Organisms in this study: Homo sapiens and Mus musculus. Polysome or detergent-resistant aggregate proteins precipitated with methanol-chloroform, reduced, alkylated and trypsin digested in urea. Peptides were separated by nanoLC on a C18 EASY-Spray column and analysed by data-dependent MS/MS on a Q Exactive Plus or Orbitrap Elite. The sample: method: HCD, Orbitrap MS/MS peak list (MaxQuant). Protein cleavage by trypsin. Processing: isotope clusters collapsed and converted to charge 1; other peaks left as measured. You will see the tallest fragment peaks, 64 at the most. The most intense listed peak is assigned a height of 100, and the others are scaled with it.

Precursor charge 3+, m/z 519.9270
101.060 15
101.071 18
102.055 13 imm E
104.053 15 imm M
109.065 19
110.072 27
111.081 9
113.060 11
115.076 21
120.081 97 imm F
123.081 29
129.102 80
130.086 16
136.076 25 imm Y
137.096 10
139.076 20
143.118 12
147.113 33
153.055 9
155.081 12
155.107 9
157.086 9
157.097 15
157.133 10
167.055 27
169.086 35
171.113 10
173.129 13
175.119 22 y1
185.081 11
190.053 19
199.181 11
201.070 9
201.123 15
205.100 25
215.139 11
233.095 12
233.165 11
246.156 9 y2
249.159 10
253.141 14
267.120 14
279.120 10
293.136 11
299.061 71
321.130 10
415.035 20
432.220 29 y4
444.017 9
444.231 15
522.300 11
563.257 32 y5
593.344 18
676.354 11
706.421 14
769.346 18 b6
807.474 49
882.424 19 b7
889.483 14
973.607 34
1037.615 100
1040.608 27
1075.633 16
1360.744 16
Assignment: YRFNMGLLMGEAR
Confidence: 99%
Close rivals: none found
Matched intensity: 20%
Protein: Glutamine--tRNA ligase (Qars1, Q8BML9)
Protein positions: 142-154
Taxon: Mus musculus
Residues the ladder does not order: Y1-G6, G10-E11